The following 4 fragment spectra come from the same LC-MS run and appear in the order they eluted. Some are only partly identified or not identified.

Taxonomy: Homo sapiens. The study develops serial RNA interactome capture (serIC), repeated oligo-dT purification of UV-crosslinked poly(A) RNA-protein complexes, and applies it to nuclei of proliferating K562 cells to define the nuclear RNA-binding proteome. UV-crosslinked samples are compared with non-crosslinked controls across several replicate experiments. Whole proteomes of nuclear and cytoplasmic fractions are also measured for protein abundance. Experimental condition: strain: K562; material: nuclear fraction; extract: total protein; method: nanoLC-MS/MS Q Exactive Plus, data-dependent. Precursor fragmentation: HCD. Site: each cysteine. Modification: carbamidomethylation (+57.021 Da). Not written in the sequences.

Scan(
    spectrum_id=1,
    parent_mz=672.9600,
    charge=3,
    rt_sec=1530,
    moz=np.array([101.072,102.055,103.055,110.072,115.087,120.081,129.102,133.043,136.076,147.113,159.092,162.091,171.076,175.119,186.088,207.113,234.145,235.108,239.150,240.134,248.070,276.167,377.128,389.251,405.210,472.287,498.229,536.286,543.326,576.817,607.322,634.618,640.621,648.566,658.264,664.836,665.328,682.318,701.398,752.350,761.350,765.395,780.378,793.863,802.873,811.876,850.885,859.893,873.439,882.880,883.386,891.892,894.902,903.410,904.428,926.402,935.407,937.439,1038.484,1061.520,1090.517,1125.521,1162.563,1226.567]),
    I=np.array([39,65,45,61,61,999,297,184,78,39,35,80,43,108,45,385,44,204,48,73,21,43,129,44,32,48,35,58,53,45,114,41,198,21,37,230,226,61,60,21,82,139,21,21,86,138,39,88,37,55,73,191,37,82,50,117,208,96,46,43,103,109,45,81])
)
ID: FSCTSAHTSTGDGTAM[Oxidation]ITR (confidence 0.90)
Error: -4.7 ppm | Cleavages seen: 15 of 18 | Precursor neutral mass: 2015.858 Da
Peak annotations: 110.072 imm H; 120.081 imm F; 133.043 imm C(cam); 175.119 y1; 207.113 a2; 235.108 b2; 248.070 SC internal; 276.167 y2; 377.128 b3-18; 389.251 y3; 472.287 y4-64; 536.286 y4; 543.326 y5-64; 607.322 y5; 682.318 y13^2+; 701.398 y7-64; 752.350 y15-18^2+; 761.350 y15^2+; 765.395 y7; 802.873 y16-18^2+; 811.876 y16^2+; 859.893 y17-64^2+; 873.439 y9-64; 882.880 y17-18^2+; 883.386 y17-17^2+; 891.892 y17^2+; 903.410 y18-64^2+; 926.402 y18-18^2+; 935.407 y18^2+; 937.439 y9; 1038.484 y10; 1061.520 y11-64; 1125.521 y11; 1162.563 y12-64; 1226.567 y12

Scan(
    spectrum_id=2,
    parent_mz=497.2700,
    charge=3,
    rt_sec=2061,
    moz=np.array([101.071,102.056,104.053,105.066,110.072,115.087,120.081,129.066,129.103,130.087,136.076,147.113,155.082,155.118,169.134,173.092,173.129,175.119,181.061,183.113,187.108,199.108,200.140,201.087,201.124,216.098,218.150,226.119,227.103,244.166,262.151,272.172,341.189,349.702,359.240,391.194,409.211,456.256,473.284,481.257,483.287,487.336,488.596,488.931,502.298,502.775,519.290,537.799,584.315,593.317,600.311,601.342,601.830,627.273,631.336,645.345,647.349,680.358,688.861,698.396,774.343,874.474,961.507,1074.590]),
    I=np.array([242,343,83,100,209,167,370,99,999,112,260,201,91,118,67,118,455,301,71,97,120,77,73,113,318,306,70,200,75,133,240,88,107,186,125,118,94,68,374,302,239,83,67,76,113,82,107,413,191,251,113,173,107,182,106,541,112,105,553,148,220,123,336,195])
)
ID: LSSQLSNLQKESR (confidence 0.99)
Error: -1.0 ppm | Cleavages seen: 11 of 12 | Precursor neutral mass: 1488.788 Da
Peak annotations: 101.071 imm Q; 102.056 imm E; 173.129 a2; 175.119 y1; 183.113 b2-18; 201.124 b2; 262.151 y2; 391.194 y3; 481.257 y8^2+; 519.290 y4; 537.799 y9^2+; 593.317 y10-17^2+; 601.830 y10^2+; 645.345 y11^2+; 647.349 y5; 688.861 y12^2+; 874.474 y7; 961.507 y8; 1074.590 y9

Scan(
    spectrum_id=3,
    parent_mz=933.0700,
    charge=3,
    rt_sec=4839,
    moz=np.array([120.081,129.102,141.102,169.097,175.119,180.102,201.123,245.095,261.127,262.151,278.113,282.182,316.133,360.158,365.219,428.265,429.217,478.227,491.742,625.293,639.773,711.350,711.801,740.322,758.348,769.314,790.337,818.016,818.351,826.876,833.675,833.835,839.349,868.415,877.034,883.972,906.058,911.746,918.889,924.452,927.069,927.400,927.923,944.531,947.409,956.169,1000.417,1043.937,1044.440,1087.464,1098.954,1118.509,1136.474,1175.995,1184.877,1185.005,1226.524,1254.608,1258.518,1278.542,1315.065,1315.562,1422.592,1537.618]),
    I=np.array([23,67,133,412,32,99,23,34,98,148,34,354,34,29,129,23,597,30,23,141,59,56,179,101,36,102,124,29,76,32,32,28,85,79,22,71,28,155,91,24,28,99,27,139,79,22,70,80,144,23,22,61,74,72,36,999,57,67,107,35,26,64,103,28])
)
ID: PAIM[Oxidation]PGQSYGLEDGSCSYKDFSESR (confidence 0.90)
Error: -4.5 ppm | Cleavages seen: 18 of 24 | Precursor neutral mass: 2796.188 Da
Peak annotations: 120.081 imm F; 141.102 a2; 169.097 b2; 175.119 y1; 245.095 M[Oxidation]P internal; 261.127 IM[Oxidation] internal; 262.151 y2; 282.182 b3; 365.219 b4-64; 429.217 b4; 478.227 y4; 625.293 y5; 639.773 y10^2+; 711.350 b7; 711.801 y12^2+; 740.322 y6; 769.314 y13^2+; 833.835 y14^2+; 839.349 y22^3+; 868.415 y7; 911.746 prec-64^3+; 918.889 y16^2+; 927.069 prec-18^3+; 927.400 prec-17^3+; 1000.417 y17^2+; 1043.937 y18^2+; 1044.440 y18^2+ iso1; 1098.954 y19-18^2+; 1118.509 y9; 1136.474 y20^2+; 1175.995 y21-18^2+; 1185.005 y21^2+; 1226.524 y22-64^2+; 1258.518 y22^2+; 1278.542 y10; 1315.065 y23^2+; 1315.562 y23^2+ iso1; 1422.592 y12; 1537.618 y13

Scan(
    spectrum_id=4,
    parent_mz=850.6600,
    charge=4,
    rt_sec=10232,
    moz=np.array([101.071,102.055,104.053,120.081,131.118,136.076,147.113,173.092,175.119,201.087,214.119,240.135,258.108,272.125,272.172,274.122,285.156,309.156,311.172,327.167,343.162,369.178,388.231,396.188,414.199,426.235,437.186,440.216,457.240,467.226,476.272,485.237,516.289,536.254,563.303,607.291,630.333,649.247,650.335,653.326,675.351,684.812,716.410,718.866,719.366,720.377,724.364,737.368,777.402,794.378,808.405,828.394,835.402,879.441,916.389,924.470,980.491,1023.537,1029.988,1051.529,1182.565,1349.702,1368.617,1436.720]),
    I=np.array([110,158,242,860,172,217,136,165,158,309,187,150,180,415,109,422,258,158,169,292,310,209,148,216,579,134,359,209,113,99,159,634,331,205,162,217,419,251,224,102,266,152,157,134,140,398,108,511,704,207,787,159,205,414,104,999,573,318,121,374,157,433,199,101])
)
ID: AEAAAAPAAASGPNQMSFTFASPTQVFFNGANVR selected as M+1 (confidence 0.55) / AEAAAAPAAASGPN[Deamidated]QMSFTFASPTQVFFNGANVR (confidence 0.25) / AEAAAAPAAASGPNQ[Deamidated]MSFTFASPTQVFFNGANVR (confidence 0.10)
Precursor neutral mass: 3398.611 Da (M+1 peak)
Peak annotations (best match): 101.071 imm Q; 102.055 imm E; 104.053 imm M; 120.081 imm F; 173.092 a2; 175.119 y1; 201.087 b2; 214.119 NV internal; 240.135 AAP internal; 272.125 b3; 285.156 ANV internal; 309.156 PTQ-18 internal; 311.172 AAAP internal; 327.167 PTQ internal; 343.162 b4; 388.231 y3; 396.188 b5-18; 414.199 b5; 426.235 PTQV internal; 457.240 a6; 467.226 b6-18; 485.237 b6; 516.289 y5; 630.333 y6; 653.326 b8; 675.351 y12^2+; 718.866 y13^2+; 719.366 y13^2+ iso1; 720.377 PTQVFF internal; 724.364 b9; 777.402 y7; 924.470 y8; 1023.537 y9; 1349.702 y12; 1436.720 y13